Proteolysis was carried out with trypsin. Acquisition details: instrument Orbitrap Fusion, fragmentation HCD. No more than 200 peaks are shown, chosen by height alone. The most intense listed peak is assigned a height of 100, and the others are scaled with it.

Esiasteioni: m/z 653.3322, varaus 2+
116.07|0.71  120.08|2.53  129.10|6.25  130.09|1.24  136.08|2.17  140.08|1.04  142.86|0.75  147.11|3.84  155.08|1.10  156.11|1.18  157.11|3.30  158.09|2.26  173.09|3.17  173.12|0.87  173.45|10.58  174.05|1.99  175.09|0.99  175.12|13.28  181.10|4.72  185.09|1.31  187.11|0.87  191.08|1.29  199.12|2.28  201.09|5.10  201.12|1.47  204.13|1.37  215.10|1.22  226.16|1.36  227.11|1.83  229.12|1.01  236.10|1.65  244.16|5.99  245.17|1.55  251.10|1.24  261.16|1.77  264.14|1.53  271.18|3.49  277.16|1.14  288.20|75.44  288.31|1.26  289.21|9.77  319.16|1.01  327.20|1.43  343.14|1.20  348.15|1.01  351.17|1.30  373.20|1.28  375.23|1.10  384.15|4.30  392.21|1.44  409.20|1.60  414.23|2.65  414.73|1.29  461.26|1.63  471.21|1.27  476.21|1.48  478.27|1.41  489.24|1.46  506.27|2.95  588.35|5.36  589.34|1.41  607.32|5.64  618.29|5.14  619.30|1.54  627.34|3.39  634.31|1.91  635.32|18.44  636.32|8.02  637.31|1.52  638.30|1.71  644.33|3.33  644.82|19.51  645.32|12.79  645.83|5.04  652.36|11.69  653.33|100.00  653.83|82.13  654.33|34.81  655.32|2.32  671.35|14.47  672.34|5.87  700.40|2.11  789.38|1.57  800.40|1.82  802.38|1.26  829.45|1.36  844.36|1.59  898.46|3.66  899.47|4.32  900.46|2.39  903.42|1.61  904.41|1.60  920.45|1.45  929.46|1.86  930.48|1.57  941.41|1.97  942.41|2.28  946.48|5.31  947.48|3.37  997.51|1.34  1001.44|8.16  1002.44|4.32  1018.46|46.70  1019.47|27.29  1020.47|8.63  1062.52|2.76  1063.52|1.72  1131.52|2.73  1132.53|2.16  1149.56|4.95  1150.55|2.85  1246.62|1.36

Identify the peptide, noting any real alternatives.
RSYVEPGNDLR
Match confidence: 0.99

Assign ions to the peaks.
y1 (175.12), y2 (288.20), y6 (671.35), y7 (800.40), y8 (899.47), y9 (1062.52), y10 (1149.56), b4 (506.27), b5 (635.32), b7 (789.38), b8 (903.42), b9 (1018.46), b10 (1131.52), y1-H2O (157.11), y1-NH3 (158.09), y2-NH3 (271.18), b2-NH3 (227.11), b4-NH3 (489.24), b5-NH3 (618.29), b9-NH3 (1001.44), a5 (607.32), parent-H2O++ (644.33), parent-NH3++ (644.82), parent++ (653.33), internal-PG (155.08), internal-VE-CO (201.12), internal-VE (229.12), internal-SY (251.10), internal-PGND (384.15), Y immonium (136.08), y2 13C (289.21), b5-NH3 13C (619.30), b5 13C (636.32), parent-NH3++ 13C (645.32), parent-NH3++ 13C2 (645.83), parent++ 13C (653.83), parent++ 13C2 (654.33), b9-NH3 13C (1002.44), b9 13C (1019.47), b9 13C2 (1020.47), y9 13C (1063.52), b10 13C (1132.53)

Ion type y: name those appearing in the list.
y1, y2, y6, y7, y8, y9 and y10.

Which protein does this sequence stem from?
Chaperone protein DnaJ (dnaJ, Q8RH03), residues 125 to 135.

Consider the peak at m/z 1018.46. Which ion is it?
mz=1018.46; ion=b9; description=the first 9 residues (RSYVEPGND), charge 1+